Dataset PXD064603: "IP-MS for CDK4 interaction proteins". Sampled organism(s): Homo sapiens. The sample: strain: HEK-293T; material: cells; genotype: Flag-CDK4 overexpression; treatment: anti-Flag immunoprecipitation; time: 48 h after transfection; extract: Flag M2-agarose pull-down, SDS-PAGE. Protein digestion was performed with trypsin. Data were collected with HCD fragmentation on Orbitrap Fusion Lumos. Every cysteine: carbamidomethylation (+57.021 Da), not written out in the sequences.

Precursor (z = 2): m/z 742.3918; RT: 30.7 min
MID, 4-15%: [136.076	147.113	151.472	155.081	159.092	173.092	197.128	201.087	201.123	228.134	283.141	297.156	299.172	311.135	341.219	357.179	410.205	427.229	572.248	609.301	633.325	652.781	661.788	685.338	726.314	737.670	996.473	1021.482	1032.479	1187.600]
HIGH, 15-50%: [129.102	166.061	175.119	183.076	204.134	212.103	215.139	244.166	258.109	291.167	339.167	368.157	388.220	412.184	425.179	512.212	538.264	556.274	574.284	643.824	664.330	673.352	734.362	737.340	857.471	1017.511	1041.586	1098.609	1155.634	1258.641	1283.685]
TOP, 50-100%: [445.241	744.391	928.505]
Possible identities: unassigned